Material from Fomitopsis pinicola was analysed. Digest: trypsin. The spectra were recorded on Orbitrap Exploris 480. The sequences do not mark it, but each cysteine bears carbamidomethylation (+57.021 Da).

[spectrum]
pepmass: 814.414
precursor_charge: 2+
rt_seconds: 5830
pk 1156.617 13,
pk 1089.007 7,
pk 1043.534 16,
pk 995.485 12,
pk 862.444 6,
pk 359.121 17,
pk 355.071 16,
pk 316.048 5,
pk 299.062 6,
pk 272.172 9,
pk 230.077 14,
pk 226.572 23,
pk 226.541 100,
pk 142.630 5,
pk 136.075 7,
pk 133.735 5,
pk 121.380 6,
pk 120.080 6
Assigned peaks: 272.172: y_2+ | 1043.534: y_8+ | 1156.617: y_9+ | 230.077: b_2+ | 359.121: b_3+
Peptide candidates:
1) DNEIISQAWLWPR [fairly high, 90%]
PTMs: none
Elemental formula: C75H110N20O21
Intensity explained: 25%
Backbone bonds with an ion: 5 of 12
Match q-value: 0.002
Neutral mass: 1626.813 Da
Specificity: one end was not made by the enzyme